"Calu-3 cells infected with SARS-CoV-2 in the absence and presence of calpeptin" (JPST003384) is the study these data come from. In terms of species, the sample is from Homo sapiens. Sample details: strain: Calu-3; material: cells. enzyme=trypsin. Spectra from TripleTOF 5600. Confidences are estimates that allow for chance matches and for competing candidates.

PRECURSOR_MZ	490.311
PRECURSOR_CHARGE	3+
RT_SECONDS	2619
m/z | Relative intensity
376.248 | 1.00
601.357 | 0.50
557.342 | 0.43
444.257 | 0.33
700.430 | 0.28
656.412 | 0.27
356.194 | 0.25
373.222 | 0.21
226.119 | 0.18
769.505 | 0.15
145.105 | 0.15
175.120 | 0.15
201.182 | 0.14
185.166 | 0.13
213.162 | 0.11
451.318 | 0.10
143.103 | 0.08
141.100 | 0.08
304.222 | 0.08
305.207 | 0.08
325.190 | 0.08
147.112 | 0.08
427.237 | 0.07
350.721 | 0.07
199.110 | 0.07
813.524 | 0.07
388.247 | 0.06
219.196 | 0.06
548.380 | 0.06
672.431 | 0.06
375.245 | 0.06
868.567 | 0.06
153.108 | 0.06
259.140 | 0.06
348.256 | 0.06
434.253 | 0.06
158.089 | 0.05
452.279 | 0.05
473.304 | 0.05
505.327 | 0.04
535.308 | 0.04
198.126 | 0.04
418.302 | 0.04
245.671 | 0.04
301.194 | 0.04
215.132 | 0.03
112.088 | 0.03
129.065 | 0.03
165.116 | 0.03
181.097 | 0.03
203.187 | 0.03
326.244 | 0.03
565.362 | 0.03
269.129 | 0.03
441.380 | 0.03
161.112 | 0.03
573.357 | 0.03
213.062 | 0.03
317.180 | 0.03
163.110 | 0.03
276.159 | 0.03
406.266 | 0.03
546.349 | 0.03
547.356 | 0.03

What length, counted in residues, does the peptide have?
11 residues long.

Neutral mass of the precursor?
1467.911 Da, where the mass equals 3 times (m/z − 1.00728).

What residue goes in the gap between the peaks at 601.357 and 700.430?
The spacing of 99.073 matches valine (V), whose residue mass is 99.068.

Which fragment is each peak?
y1 (175.120), y3 (373.222), y4 (444.257), y5 (557.342), y6 (656.412), y7 (769.505), y8 (868.567), b1 (376.248), b2 (473.304), b3 (601.357), b4 (700.430), b5 (813.524), y2-NH3 (259.140), y3-NH3 (356.194), y4-NH3 (427.237), a1 (348.256), a3 (573.357), internal PT-H2O (181.097), internal VL-CO (185.166), internal PQ-CO (198.126), internal PT (199.110), internal VL (213.162), internal PQ (226.119), internal PQV (325.190), internal LVL (326.244), imm R-NH3 (112.088)

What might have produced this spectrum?
(itraq8)-APQVLVLAPTR, 99%

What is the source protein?
Nucleolar RNA helicase 2 (DDX21, Q9NR30), residues 260 to 270.

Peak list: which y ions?
y1, y3, y4, y5, y6, y7 and y8.